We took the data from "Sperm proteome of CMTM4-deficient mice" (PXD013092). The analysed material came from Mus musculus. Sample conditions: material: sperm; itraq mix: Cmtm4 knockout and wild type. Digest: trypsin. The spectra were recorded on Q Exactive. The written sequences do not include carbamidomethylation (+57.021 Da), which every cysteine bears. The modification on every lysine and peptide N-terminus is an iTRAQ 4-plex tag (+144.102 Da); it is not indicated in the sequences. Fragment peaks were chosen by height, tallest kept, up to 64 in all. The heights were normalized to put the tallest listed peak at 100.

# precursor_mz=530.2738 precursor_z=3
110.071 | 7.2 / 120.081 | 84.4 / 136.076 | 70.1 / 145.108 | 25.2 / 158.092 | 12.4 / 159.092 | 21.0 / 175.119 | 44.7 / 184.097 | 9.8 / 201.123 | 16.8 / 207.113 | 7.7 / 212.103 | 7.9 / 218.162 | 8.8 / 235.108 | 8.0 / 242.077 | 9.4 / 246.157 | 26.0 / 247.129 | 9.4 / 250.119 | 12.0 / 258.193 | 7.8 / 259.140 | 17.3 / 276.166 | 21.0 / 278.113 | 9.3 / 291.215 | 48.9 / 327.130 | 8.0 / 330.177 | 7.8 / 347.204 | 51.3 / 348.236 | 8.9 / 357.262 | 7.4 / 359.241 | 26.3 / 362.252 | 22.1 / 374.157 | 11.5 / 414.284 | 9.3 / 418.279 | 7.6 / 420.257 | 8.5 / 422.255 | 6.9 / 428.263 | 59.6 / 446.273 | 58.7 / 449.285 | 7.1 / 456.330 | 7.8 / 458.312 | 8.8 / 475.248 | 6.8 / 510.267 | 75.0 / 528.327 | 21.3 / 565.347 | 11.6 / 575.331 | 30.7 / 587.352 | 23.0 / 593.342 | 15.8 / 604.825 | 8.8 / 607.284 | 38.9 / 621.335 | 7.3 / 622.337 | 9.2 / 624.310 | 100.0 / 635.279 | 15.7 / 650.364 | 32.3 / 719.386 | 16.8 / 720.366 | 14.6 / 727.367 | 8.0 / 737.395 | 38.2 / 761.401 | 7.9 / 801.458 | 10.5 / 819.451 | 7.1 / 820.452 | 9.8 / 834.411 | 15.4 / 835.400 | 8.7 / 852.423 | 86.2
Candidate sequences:
- TLSFGSDLNYATR, 0.99
Modifications: only the fixed ones
Formula: C67[13C]3H109N18[15N]O23
Backbone bonds with an ion: 12 of 12
Observed mass: 1587.800 Da
Residues the ladder does not order: none
Peak annotations:
m/z 120.081: imm. F
m/z 136.076: imm. Y
m/z 145.108: cleaved tag
m/z 158.092: y1-NH3
m/z 175.119: y1
m/z 201.123: LS internal
m/z 207.113: SF-CO internal
m/z 218.162: a1
m/z 235.108: SF internal
m/z 246.157: b1
m/z 250.119: NY-CO internal
m/z 259.140: y2-NH3
m/z 276.166: y2
m/z 278.113: NY internal
m/z 330.177: y3-NH3
m/z 347.204: y3
m/z 359.241: b2
m/z 418.279: a3
m/z 428.263: b3-H2O
m/z 446.273: b3
m/z 510.267: y4
m/z 565.347: a4
m/z 575.331: b4-H2O
m/z 593.342: b4
m/z 607.284: y5-NH3
m/z 624.310: y5
m/z 650.364: b5
m/z 719.386: b6-H2O
m/z 720.366: y6-NH3
m/z 737.395: b6
m/z 834.411: b7-H2O
m/z 835.400: y7-NH3
m/z 852.423: b7